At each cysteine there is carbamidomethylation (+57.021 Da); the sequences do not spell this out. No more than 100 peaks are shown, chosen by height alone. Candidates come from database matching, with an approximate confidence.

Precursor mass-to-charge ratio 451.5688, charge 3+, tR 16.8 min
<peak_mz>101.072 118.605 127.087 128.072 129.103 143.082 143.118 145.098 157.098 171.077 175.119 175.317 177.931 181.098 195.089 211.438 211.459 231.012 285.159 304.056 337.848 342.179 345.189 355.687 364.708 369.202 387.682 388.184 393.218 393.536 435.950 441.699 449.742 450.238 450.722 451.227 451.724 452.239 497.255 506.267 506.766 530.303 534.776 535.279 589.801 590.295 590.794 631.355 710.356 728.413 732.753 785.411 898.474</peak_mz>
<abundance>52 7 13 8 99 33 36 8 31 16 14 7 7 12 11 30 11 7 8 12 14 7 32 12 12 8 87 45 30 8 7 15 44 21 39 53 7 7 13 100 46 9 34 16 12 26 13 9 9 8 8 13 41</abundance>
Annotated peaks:
| m/z | ion |
|---|---|
| 175.119 | y1 |
| 345.189 | y3 |
| 530.303 | y5 |
| 631.355 | y6 |
| 728.413 | y7 |
| 364.708 | y7++ |
| 393.218 | y8++ |
| 898.474 | y9 |
| 449.742 | y9++ |
| 506.267 | y10++ |
| 534.776 | y11++ |
| 157.098 | b2 |
| 285.159 | b3 |
| 342.179 | b4 |
| 589.801 | b13++ |
| 497.255 | y10-H2O++ |
| 590.295 | y12-NH3++ |
| 129.103 | a2 |
| 143.082 | internal GP(ox)-CO |
| 171.077 | internal GP(ox) |
| 101.072 | imm(Q) |
| 506.766 | y10++ isotope |
| 535.279 | y11++ isotope |
| 590.794 | y12-NH3++ isotope |
Peptide: GVQGP(ox)P(ox)GPTGKP(ox)GR - more likely than not, 75%

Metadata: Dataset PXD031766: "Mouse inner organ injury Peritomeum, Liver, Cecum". Origin (species): Mus musculus. Sample details: strain: C57BL/6J; genotype: wild type; material: peritoneum; site: original labeled patch; treatment: surface matrix labeling with NHS-biotin and distant injury; time: 24 hours post injury; extract: streptavidin pulldown of biotin-labeled matrix. The proteins had been digested by trypsin. Precursors were fragmented using HCD; instrument: Q Exactive HF.